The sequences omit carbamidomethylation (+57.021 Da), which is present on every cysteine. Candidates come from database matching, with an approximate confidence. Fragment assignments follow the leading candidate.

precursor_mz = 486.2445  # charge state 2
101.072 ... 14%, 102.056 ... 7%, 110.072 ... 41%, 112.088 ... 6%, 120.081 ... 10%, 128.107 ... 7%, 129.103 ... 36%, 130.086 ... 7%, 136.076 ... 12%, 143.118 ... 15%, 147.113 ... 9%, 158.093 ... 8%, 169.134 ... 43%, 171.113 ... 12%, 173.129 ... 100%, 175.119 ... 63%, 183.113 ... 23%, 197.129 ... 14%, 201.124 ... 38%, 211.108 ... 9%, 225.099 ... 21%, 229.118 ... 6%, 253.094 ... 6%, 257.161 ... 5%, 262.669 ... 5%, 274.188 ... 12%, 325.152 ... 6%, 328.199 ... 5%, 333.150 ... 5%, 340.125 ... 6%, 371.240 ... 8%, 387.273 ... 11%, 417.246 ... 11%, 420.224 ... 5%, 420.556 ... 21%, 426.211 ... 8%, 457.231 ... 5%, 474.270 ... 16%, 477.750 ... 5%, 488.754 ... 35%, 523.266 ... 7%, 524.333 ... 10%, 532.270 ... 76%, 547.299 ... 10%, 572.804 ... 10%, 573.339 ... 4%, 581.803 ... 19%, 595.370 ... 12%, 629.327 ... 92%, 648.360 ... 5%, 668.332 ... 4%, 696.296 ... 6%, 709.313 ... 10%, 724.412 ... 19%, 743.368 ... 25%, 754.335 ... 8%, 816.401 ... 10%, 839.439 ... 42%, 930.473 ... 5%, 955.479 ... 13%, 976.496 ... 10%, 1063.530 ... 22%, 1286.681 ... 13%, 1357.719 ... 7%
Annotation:
- a1, 102.056
- R-NH3 immonium, 112.088
- y1-NH3, 158.093
- y1, 175.119
- a2, 201.124
- b2-H2O, 211.108
- b2, 229.118
- b3-H2O, 325.152
- y3, 417.246
- y4, 532.270
- y5, 629.327
- b6, 668.332
- y6, 743.368
ID: EVNPDLER, 0.99
Modifications: none; Elemental formula: C40H66N12O16; Monoisotopic mass: 970.4720 Da; Precursor mass error: +2.5 ppm; Intensity explained: 31%; Protein match: Ski2-like helicase (SRIMR7_33485, A0ABY3ZA98); Location: 242-249; Taxon: Streptomyces rimosus; Order not fixed by the main ion series: E1-V2

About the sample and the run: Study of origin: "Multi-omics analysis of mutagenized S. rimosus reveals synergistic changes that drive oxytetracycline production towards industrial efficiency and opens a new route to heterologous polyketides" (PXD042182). Sample species: Streptomyces rimosus subsp. rimosus. Conditions of this sample: material: cells. Enzyme used for proteolysis: trypsin. Instrument: Q Exactive HF. Fragments with a clear isotope pattern were recalculated as singly charged ions.